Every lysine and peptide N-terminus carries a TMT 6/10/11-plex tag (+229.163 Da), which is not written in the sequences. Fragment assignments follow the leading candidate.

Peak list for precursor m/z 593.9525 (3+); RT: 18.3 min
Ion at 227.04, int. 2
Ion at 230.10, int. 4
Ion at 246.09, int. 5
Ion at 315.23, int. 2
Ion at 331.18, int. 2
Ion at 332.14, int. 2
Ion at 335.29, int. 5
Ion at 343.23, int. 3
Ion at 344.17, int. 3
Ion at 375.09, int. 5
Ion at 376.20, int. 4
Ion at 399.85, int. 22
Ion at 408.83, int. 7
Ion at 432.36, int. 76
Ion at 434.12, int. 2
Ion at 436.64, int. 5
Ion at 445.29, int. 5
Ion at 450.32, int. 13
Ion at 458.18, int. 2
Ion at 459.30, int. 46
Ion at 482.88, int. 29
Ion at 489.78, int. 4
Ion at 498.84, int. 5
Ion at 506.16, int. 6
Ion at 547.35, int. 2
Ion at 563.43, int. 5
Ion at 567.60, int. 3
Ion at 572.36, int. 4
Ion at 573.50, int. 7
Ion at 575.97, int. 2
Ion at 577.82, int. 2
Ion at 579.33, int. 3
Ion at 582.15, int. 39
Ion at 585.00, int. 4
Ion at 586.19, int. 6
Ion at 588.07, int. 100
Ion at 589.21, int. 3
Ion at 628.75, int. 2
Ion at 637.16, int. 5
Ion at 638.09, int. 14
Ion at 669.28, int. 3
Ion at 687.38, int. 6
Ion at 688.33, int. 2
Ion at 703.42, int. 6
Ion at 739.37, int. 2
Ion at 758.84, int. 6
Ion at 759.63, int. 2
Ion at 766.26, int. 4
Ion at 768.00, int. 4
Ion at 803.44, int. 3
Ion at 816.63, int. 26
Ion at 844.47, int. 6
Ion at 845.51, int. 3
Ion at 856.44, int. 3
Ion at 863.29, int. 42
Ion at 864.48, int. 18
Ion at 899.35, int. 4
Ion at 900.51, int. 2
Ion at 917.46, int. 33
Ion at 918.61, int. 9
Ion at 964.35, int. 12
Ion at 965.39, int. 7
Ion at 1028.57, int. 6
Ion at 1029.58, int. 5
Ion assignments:
  246.09 y_2 +AR
  375.09 y_3 +E
  506.16 y_4 +M
  637.16 y_5 +M
  766.26 y_6 +E
  863.29 y_7 +P
  432.36 y_7(2+)
  964.35 y_8 +T
  482.88 y_8(2+)
  458.18 b_2 +VE
  586.19 b_3 +Q
  687.38 b_4 +T
  917.46 b_6 +ET
  459.30 b_6(2+)
  572.36 b_8(2+) +PE
  638.09 b_9(2+) +M
  703.42 b_10(2+) +M
  803.44 b_12(2+) +EA
  669.28 b_4-H2O
  450.32 b_6-H2O(2+)
  588.07 p-H2O(3+)
  688.33 b_4 iso1
  864.48 y_7 iso1
  918.61 b_6 iso1
  965.39 y_8 iso1
Assignment: VEQTETPEMMEAR (0.99)
Mods: only the fixed ones | Formula: C70[13C]4H123N18[15N]O27S2 | Share of listed intensity explained: 68% | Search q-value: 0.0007

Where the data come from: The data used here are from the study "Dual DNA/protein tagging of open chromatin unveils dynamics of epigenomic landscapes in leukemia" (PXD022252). Species of origin: Homo sapiens. Conditions of this sample: material: nuclear lysate; extract: streptavidin enrichment of biotin-tagged chromatin proteins. Digested with trypsin. How were the spectra acquired? On LTQ Orbitrap, using CID. MS2 resolution: low (0.5 m/z tolerance).